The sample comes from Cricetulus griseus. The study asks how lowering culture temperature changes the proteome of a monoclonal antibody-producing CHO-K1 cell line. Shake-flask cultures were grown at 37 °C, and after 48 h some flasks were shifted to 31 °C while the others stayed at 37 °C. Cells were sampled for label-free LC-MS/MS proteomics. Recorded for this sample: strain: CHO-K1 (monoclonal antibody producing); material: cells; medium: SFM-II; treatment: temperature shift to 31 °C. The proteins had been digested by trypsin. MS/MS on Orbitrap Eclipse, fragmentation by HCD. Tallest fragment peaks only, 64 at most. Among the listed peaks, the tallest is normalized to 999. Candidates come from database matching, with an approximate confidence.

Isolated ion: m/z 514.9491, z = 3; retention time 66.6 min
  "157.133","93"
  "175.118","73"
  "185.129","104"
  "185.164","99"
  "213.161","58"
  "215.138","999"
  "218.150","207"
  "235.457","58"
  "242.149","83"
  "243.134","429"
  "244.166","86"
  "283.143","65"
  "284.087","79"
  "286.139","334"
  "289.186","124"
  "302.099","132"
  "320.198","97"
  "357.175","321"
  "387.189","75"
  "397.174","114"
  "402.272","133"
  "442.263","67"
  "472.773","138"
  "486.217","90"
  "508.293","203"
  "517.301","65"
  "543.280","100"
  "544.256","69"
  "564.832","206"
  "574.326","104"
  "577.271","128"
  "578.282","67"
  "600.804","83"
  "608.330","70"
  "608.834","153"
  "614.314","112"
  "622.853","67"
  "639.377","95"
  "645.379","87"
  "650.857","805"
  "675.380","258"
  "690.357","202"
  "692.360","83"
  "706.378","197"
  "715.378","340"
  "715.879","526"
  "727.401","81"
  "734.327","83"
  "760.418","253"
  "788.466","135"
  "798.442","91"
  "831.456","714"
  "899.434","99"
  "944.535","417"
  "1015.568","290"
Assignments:
- 157.133: LA-CO internal
- 185.129: LA internal
- 215.138: a2
- 218.150: y2
- 243.134: b2
- 284.087: EGD-H2O internal
- 286.139: GDL internal
- 289.186: y3
- 302.099: EGD internal
- 357.175: GDLA internal
- 397.174: b4-H2O
- 402.272: y4
- 472.773: y9^2+
- 508.293: y10^2+
- 517.301: y5
- 564.832: y11^2+
- 650.857: y13^2+
- 690.357: b14-NH3^2+
- 706.378: y14-H2O^2+
- 715.378: y14^2+
- 715.879: y14^2+ isotope
- 760.418: y7
- 831.456: y8
- 944.535: y9
- 1015.568: y10
Top hit: LEGDLALADKDLAAK, 99%
Molecular formula: C67H115N17O24
Theoretical neutral mass: 1541.8301 Da
Share of listed intensity explained: 73%
Backbone bonds with an ion: 11 of 14
Protein match: Protein AHNAK2 isoform X2 (Ahnak2, A0A9J7FZR3)
Residues the ladder does not order: G3-D4, D9-K10, A14-K15
Probably co-isolated: AGILTTLNAR (2+, m/z 515.30): y1 175.118, b3 242.149, y5 574.326, y6 675.380, y7 788.466